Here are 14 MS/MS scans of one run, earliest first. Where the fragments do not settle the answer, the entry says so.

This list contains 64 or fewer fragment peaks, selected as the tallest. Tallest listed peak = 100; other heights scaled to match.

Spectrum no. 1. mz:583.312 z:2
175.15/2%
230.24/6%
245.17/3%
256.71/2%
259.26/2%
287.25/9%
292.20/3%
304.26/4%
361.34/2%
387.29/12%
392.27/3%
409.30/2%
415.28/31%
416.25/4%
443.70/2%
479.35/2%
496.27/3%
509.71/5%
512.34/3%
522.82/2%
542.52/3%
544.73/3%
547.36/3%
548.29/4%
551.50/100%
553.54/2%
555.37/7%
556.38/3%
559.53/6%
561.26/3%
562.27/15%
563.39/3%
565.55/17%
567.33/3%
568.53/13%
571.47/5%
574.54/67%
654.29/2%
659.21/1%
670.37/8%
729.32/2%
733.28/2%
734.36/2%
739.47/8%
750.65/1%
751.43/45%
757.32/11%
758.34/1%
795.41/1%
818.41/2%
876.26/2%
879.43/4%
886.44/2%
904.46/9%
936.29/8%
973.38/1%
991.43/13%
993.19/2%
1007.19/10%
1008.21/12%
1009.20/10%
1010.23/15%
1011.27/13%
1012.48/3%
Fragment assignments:
mz,ion
175.15,y1
409.30,y3
496.27,y4
751.43,y7
879.43,y8
287.25,b1
415.28,b2
512.34,b3
670.37,b5
757.32,b6
904.46,b7
991.43,b8
245.17,y2-NH3
392.27,y3-NH3
734.36,y7-NH3
739.47,b6-H2O
886.44,b7-H2O
387.29,a2
555.37,a4
574.54,parent-H2O 2+
416.25,b2 M+1
758.34,b6 M+1
Peptide: (tmt)-GQPASSFSR
Confidence: very strong, 99%
Elemental formula: C47[13C]4H81N14[15N]O16
Theoretical neutral mass: 1164.6090 Da
Protein match: Transcription elongation factor SPT6 (SUPT6H, Q7KZ85)
Order taken from the database: A4-S5

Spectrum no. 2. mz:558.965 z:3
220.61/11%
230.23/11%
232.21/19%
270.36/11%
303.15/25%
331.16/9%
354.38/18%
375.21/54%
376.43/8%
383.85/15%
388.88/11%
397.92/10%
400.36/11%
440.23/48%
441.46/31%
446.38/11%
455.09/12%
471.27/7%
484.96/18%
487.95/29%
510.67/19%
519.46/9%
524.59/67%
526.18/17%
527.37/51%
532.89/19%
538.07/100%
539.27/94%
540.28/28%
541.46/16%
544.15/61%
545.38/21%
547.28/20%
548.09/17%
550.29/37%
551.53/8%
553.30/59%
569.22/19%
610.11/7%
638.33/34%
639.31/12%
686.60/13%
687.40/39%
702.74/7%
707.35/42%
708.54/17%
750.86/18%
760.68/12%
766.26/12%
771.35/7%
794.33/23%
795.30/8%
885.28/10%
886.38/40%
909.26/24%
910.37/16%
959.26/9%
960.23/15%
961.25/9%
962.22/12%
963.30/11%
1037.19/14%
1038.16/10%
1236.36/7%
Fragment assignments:
mz,ion
303.15,y2
440.23,y3
220.61,y3 2+
539.27,y4
270.36,y4 2+
638.33,y5
766.26,y6
383.85,y6 2+
484.96,y8 2+
400.36,b2
544.15,b4
707.35,b5
794.33,b6
397.92,b6 2+
455.09,b7 2+
519.46,b8 2+
569.22,b9 2+
750.86,b12 2+
388.88,b6-H2O 2+
446.38,b7-H2O 2+
553.30,parent-H2O 3+
540.28,y4 M+1
639.31,y5 M+1
708.54,b5 M+1
795.30,b6 M+1
Peptide: (tmt)-AVSGYSDQVVHQR
Confidence: very strong, 99%
Elemental formula: C69[13C]4H116N21[15N]O23
Theoretical neutral mass: 1673.8688 Da
Protein match: Chromatin-remodeling ATPase INO80 (INO80, Q9ULG1)
Order taken from the database: A1-V2, S3-G4

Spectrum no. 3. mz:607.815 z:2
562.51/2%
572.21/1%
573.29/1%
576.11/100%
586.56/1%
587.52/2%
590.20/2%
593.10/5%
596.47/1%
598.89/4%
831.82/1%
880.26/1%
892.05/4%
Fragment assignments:
mz,ion
598.89,parent-H2O 2+
Peptide: (tmt)-YQM(ox)VIC(cam)R
Confidence: weak, 60%

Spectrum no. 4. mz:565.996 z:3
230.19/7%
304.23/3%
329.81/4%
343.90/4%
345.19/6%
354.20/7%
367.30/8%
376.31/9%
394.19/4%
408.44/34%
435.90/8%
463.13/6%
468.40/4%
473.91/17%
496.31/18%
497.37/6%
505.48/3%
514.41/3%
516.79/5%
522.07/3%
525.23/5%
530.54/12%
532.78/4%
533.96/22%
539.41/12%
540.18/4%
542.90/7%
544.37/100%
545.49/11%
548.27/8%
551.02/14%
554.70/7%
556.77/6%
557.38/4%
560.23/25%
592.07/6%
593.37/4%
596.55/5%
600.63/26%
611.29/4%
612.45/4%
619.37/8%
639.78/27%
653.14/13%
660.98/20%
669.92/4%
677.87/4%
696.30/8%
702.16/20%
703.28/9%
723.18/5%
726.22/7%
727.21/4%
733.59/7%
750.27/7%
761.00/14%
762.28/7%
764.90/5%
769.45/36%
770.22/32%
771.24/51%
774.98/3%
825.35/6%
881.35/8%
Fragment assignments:
mz,ion
376.31,y1
619.37,y3
750.27,y4
881.35,y5
408.44,b3 2+
473.91,b4 2+
539.41,b5 2+
660.98,b7 2+
530.54,b5-H2O 2+
560.23,parent-H2O 3+
Peptide: (tmt)-K(tmt)VEMMNEK(tmt)
Confidence: very strong, 99%
Elemental formula: C65[13C]12H133N14[15N]3O20S2
Theoretical neutral mass: 1694.9668 Da
Protein match: Cytoplasmic 60S subunit biogenesis factor ZNF622 (ZNF622, Q969S3)
Order taken from the database: K1-E3, N6-E7

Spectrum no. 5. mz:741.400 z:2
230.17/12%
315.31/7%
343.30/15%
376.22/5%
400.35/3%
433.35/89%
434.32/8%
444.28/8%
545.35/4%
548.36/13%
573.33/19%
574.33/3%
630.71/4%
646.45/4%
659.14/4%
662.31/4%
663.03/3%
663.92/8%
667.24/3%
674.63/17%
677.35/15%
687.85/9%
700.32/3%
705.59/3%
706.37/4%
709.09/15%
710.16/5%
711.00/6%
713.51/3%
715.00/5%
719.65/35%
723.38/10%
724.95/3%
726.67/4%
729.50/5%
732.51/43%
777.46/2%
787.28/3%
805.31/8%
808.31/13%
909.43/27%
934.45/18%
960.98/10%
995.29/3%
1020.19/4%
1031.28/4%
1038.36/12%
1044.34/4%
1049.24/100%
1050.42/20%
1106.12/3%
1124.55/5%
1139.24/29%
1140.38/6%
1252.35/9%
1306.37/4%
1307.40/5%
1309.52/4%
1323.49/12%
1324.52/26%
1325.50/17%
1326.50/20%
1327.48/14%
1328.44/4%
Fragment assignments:
mz,ion
376.22,y1
433.35,y2
548.36,y3
677.35,y4
808.31,y5
909.43,y6
1038.36,y7
1139.24,y8
343.30,b1
444.28,b2
573.33,b3
805.31,b5
934.45,b6
1049.24,b7
787.28,b5-H2O
315.31,a1
545.35,a3
646.45,a4
777.46,a5
732.51,parent-H2O 2+
434.32,y2 M+1
574.33,b3 M+1
1050.42,b7 M+1
1140.38,y8 M+1
Peptide: (tmt)-LTETMEDGK(tmt)
Confidence: very strong, 99%
Elemental formula: C57[13C]8H110N12[15N]2O22S
Theoretical neutral mass: 1480.7849 Da
Protein match: DNA-directed RNA polymerase III subunit RPC3 (POLR3C, Q9BUI4)
Order taken from the database: none

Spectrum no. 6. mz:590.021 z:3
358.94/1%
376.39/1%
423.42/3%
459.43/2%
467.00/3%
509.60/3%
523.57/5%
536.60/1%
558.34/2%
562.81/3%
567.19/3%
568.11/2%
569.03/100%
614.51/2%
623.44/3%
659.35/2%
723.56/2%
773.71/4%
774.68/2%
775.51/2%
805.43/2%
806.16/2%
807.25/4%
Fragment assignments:
mz,ion
723.56,y4
423.42,b3 2+
467.00,b4 2+
567.19,b6 2+
623.44,b7 2+
Peptide: (tmt)-K(tmt)EESISLM(ox)K(tmt)
Confidence: strong, 90%
Elemental formula: C69[13C]12H141N14[15N]3O23S
Theoretical neutral mass: 1767.0421 Da
Protein match: Structural maintenance of chromosomes protein 3 (SMC3, Q9UQE7)
Order taken from the database: K1-E3, M8-K9

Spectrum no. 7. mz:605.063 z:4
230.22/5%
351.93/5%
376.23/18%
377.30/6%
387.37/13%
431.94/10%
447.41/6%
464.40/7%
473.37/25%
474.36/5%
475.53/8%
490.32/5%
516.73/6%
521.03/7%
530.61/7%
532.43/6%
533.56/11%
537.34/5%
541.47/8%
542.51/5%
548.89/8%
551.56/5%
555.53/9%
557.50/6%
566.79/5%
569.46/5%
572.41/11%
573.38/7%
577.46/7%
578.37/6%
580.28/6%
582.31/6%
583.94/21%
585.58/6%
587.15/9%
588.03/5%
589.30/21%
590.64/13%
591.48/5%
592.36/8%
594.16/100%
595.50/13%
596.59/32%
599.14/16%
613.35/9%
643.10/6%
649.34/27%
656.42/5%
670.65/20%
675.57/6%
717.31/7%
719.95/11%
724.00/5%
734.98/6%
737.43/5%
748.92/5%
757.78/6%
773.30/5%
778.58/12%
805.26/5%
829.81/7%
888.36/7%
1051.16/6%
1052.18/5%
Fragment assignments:
mz,ion
376.23,y1
473.37,y2
596.59,y6 2+
670.65,y7 2+
734.98,y8 2+
778.58,y9 2+
595.50,y11 3+
431.94,b5 2+
613.35,b8 2+
377.30,y1 M+1
474.36,y2 M+1
Peptide: (tmt)-EM(ox)QDLSEFC(cam)SDK(tmt)PK(tmt)
Confidence: very strong, 99%
Elemental formula: C95[13C]12H172N21[15N]3O34S2
Theoretical neutral mass: 2416.2223 Da
Protein match: PAT complex subunit CCDC47 (CCDC47, Q96A33)
Order taken from the database: E1-Q3, D4-L5, C9-K12

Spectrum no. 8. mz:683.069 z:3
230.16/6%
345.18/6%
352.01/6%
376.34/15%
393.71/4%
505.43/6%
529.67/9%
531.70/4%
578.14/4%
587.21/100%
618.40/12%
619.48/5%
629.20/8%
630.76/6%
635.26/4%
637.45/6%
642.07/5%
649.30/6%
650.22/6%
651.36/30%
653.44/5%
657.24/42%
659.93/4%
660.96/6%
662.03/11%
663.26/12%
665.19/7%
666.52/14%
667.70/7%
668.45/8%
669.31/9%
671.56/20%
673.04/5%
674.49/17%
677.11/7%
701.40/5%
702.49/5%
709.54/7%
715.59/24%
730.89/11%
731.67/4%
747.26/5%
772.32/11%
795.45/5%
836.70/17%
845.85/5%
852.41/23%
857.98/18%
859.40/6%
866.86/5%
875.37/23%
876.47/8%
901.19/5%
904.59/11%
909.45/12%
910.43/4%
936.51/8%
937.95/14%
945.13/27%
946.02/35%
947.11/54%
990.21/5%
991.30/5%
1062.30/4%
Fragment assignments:
mz,ion
376.34,y1
505.43,y2
618.40,y3
747.26,y4
875.37,y5
674.49,y7 2+
730.89,y8 2+
795.45,y9 2+
852.41,y10 2+
345.18,b1
529.67,b5 2+
651.36,b7 2+
715.59,b8 2+
772.32,b9 2+
836.70,b10 2+
587.21,b3 or b6 2+
619.48,y3 M+1
876.47,y5 M+1
Peptide: (tmt)-DLEIK(tmt)DQEIEK(tmt)
Confidence: very strong, 99%
Elemental formula: C82[13C]12H158N17[15N]3O29
Theoretical neutral mass: 2046.1817 Da
Protein match: Serologically defined colon cancer antigen 8 (SDCCAG8, Q86SQ7)
Order taken from the database: none

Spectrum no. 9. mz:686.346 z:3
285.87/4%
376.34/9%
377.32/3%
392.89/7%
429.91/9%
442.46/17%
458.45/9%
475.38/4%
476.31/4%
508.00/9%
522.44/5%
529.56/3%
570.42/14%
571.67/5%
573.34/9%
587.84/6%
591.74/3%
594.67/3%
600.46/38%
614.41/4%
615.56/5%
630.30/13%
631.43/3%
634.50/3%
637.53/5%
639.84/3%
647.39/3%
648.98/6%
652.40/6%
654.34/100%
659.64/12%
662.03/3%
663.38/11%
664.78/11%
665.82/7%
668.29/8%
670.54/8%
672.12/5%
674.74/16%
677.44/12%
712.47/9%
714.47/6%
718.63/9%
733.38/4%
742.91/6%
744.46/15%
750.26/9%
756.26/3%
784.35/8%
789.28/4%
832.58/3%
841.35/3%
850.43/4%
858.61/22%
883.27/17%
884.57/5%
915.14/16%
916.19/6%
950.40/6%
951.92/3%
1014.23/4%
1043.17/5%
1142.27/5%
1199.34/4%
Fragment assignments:
mz,ion
573.34,y5
630.30,y6
429.91,y8 2+
915.14,y9
458.45,y9 2+
522.44,y10 2+
587.84,y11 2+
637.53,y12 2+
850.43,y17 2+
614.41,b5
784.35,b7
883.27,b8
442.46,b8 2+
508.00,b9 2+
600.46,b11 2+
648.98,b12 2+
742.91,b14 2+
631.43,y6 M+1
916.19,y9 M+1
Peptide: (tmt)-AGGAQLGVMQGPMGPM(ox)GPR
Confidence: very strong, 99%
Elemental formula: C83[13C]4H146N25[15N]O25S3
Theoretical neutral mass: 2056.0219 Da
Protein match: Collagen alpha-1(II) chain (COL2A1, P02458)
Order taken from the database: A1-G2, G3-Q5, L6-G7, P15-R19

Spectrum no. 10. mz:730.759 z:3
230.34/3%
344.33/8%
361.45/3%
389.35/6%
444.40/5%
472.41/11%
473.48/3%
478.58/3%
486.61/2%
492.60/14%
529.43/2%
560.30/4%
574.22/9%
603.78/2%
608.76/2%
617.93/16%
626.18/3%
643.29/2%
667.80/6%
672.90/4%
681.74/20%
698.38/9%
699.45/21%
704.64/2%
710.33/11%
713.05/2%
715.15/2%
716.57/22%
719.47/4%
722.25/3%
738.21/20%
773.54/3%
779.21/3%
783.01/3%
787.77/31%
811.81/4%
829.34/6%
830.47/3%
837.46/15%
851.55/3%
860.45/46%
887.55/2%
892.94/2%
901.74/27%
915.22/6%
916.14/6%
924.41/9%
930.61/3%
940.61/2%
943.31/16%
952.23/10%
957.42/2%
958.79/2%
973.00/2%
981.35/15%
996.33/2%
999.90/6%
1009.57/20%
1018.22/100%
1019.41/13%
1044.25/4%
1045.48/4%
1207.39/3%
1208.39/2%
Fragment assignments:
mz,ion
389.35,y3
716.57,y6
783.01,y11 2+
860.45,y13 2+
924.41,y14 2+
344.33,b1
472.41,b2
492.60,b5 2+
681.74,b8 2+
738.21,b9 2+
787.77,b10 2+
837.46,b11 2+
901.74,b12 2+
952.23,b13 2+
698.38,y6-H2O
699.45,y6-NH3
943.31,b13-H2O 2+
444.40,a2
473.48,b2 M+1
Peptide: (tmt)-NQPGK(tmt)YSQLVVETIR
Confidence: very strong, 99%
Elemental formula: C92[13C]8H166N24[15N]2O28
Theoretical neutral mass: 2189.2574 Da
Protein match: Histone H1.10 (H1-10, Q92522)
Order taken from the database: P3-G4, Y6-Q8, I14-R15

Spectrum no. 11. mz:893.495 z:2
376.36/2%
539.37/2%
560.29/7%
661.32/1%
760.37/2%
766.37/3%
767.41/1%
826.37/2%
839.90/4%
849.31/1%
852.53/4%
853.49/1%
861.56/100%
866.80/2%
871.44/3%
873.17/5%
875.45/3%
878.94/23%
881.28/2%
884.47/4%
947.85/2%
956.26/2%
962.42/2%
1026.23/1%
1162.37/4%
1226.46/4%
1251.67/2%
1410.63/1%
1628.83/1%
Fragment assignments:
mz,ion
539.37,y2
766.37,y4
1226.46,y8
560.29,b3
661.32,b4
760.37,b5
1410.63,b10
884.47,parent-H2O 2+
767.41,y4 M+1
Peptide: (tmt)-SQDTVLM(ox)NLYK(tmt)
Confidence: strong, 90%
Elemental formula: C73[13C]8H134N16[15N]2O24S
Theoretical neutral mass: 1784.9748 Da
Protein match: Pre-rRNA-processing protein TSR1 homolog (TSR1, Q2NL82)
Order taken from the database: S1-D3, L6-M7, N8-L9

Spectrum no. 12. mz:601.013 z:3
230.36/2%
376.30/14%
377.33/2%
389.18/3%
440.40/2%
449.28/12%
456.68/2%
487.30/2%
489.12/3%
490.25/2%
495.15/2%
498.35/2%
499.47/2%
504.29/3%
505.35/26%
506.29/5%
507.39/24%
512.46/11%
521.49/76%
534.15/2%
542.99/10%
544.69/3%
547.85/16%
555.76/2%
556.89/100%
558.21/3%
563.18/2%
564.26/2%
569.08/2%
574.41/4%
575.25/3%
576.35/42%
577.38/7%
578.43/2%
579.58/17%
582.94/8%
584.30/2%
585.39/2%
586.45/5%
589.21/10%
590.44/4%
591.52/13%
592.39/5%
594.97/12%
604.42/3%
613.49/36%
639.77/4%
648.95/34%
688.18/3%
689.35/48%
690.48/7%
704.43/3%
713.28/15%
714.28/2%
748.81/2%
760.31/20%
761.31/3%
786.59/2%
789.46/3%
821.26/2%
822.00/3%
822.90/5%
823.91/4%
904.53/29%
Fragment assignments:
mz,ion
376.30,y1
505.35,y2
576.35,y3
689.35,y4
449.28,y6 2+
591.52,b3
789.46,b5
904.53,b6
521.49,b7 2+
556.89,b8 2+
613.49,b9 2+
648.95,b10 2+
512.46,b7-H2O 2+
547.85,b8-H2O 2+
713.28,b11 2+ or y11 2+
594.97,parent-H2O 3+
506.29,y2 M+1
577.38,y3 M+1
592.39,b3 M+1
690.48,y4 M+1
Peptide: (tmt)-FTLPTDHALAEK(tmt)
Confidence: very strong, 99%
Elemental formula: C77[13C]8H135N17[15N]2O23
Theoretical neutral mass: 1800.0187 Da
Protein match: Metalloreductase STEAP3 (STEAP3, Q658P3)
Order taken from the database: F1-L3, P4-T5

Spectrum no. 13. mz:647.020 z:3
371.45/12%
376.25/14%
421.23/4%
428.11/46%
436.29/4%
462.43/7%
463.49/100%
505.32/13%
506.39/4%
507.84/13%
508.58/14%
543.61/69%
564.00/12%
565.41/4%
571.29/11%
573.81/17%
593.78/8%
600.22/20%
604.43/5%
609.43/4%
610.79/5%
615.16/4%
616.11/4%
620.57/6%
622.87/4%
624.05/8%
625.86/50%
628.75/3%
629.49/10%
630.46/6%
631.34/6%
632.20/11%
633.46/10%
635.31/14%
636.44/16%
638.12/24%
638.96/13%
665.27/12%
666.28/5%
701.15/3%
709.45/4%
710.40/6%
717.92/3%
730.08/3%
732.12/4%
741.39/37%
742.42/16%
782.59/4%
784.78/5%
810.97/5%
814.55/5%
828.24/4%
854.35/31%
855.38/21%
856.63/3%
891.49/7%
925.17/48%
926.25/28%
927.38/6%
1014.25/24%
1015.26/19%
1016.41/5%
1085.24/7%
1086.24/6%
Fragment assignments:
mz,ion
376.25,y1
505.32,y2
665.27,y3
828.24,y4
925.17,y5
463.49,y5 2+
543.61,y6 2+
600.22,y7 2+
571.29,b3
741.39,b5
854.35,b6
428.11,b6 2+
507.84,b7 2+
638.12,b9 2+
717.92,b10 2+
506.39,y2 M+1
666.28,y3 M+1
742.42,b5 M+1
855.38,b6 M+1
926.25,y5 M+1
Peptide: (tmt)-ELVAVIC(cam)PYC(cam)EK(tmt)
Confidence: very strong, 99%
Elemental formula: C81[13C]8H145N17[15N]2O24S2
Theoretical neutral mass: 1938.0360 Da
Protein match: AN1-type zinc finger protein 1 (ZFAND1, Q8TCF1)
Order taken from the database: E1-V3, A4-V5

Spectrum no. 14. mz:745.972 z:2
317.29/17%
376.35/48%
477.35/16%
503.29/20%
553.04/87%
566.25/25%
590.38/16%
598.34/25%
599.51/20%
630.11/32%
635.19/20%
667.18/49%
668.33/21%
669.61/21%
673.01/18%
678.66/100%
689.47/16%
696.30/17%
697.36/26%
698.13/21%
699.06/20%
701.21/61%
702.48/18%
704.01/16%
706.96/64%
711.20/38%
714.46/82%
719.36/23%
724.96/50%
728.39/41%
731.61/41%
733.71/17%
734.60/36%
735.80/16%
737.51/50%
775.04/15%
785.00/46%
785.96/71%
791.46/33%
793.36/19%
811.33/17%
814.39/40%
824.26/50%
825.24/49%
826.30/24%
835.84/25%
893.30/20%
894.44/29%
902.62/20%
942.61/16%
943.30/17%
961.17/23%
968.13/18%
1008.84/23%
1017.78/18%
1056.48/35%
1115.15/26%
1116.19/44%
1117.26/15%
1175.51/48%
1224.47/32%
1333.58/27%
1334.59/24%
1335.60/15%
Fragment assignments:
mz,ion
376.35,y1
477.35,y2
590.38,y3
689.47,y4
317.29,b1
598.34,b4
Peptide: (tmt)-SPAIFGVLTK(tmt)
Confidence: strong, 90%
Elemental formula: C65[13C]8H121N13[15N]2O17
Theoretical neutral mass: 1489.9274 Da
Protein match: Serine/threonine-protein kinase ATR (ATR, Q13535)
Order taken from the database: P2-I4, F5-G6

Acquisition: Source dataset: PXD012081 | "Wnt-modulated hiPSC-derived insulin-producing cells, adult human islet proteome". The sample originates from Homo sapiens. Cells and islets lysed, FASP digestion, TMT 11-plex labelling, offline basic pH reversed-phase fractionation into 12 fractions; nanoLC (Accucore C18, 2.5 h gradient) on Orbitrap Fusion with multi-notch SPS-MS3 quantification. Recorded for this sample: run type: fraction series; material: hiPSC-derived pancreatic endocrine cells and adult pancreatic islets (mixed in TMT pool); extract: basic pH reversed-phase peptide fraction. Proteolysis was carried out with trypsin. Measured on Orbitrap Fusion (CID). Fragment masses are of low resolution, good to about 0.5 m/z.